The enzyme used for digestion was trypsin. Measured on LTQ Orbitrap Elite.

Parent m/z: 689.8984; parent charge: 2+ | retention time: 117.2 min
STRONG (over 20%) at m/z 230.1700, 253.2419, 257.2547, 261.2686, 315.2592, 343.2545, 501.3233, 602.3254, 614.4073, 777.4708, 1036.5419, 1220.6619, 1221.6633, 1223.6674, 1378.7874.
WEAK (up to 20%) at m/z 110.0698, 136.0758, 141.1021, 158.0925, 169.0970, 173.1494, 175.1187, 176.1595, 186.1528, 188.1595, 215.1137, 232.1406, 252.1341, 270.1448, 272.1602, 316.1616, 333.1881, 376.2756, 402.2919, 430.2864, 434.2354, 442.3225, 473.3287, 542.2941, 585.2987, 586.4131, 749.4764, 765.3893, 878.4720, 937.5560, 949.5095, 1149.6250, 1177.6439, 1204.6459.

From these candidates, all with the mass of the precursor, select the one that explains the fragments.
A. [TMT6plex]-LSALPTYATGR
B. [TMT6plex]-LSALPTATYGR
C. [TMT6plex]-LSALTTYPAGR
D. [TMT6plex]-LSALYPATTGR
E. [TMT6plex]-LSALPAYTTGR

Best fit: D
Matching b and y ions: 11 for A, 10 for B, 10 for C, 14 for D and 12 for E.

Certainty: near certain
Explained peaks:
ion	m/z
Y immonium	136.0758
internal PA-CO	141.1021
y(1)-NH3	158.0925
internal PA	169.0970
y(1)	175.1187
y(2)-NH3	215.1137
cleaved tag	230.1700
y(2)	232.1406
internal PAT-H2O	252.1341
internal PAT	270.1448
internal SAL	272.1602
a(1)	315.2592
y(3)-NH3	316.1616
y(3)	333.1881
b(1)	343.2545
a(2)	402.2919
b(2)	430.2864
y(4)	434.2354
a(3)	473.3287
b(3)	501.3233
y(6)-NH3	585.2987
a(4)	586.4131
y(6)	602.3254
b(4)	614.4073
a(5)	749.4764
y(7)	765.3893
b(5)	777.4708
y(8)	878.4720
y(9)	949.5095
y(10)	1036.5419
precursor	1378.7874